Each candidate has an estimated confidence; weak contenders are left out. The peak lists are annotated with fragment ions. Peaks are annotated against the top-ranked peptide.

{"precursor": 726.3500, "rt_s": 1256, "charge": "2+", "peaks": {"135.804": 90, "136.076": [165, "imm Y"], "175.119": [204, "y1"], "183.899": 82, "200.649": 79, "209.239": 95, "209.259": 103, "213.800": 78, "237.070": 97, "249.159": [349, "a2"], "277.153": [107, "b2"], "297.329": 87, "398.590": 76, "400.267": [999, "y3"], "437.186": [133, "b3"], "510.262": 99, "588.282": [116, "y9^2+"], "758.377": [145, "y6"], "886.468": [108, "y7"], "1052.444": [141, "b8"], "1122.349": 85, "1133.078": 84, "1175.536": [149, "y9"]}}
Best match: LYC(+57.02)EKENDPKR
Estimated confidence: 99%
Next best: -
PTMs: carbamidomethylation on C3
Formula: C61H98N18O21S
Theoretical neutral mass: 1450.6875 Da
Mass error: -1.4 ppm
Share of listed intensity explained: 71%
Bond coverage: 6 of 10
Protein match: Isoleucine--tRNA ligase, mitochondrial (IARS2, Q9NSE4)
Protein positions: 806-816

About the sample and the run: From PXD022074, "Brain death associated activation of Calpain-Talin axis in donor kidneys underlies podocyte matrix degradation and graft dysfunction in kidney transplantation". organism=Homo sapiens. Sample details: run type: fraction series; material: kidney cortex biopsy, pooled; fraction: gel slice 07. Proteins were cut into peptides with trypsin. Mass spectrometer used: Q Exactive HF.